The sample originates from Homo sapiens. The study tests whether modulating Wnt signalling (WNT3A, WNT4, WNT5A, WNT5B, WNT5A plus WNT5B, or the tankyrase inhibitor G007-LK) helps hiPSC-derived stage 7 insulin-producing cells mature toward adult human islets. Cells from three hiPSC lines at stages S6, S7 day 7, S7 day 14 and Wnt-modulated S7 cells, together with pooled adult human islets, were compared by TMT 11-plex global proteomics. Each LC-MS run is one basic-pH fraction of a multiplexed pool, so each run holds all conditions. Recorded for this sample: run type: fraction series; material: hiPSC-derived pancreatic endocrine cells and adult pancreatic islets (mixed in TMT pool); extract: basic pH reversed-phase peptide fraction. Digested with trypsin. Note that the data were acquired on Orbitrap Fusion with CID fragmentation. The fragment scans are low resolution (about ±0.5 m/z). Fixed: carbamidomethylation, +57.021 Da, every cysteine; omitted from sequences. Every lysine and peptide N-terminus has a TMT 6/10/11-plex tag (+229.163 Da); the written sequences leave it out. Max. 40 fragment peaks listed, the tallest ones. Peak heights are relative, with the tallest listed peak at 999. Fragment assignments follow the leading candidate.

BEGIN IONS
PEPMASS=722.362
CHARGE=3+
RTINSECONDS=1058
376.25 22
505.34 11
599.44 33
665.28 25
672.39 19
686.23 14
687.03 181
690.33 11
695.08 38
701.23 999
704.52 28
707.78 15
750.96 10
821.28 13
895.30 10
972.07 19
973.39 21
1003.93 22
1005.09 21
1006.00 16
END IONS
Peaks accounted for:
y1 +K: 376.25
y3 +CE: 665.28
b12++: 701.23
Ranked matches:
  TERPSGPGGEM[Oxidation]GVCEK	0.90
Molecular formula: C83[13C]8H151N23[15N]2O31S2; Theoretical neutral mass: 2164.0658 Da; Intensity explained: 69%; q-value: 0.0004; Precursor neutral mass: 2164.064 Da; Residues whose order the peaks leave open: T1-G12, C14-E15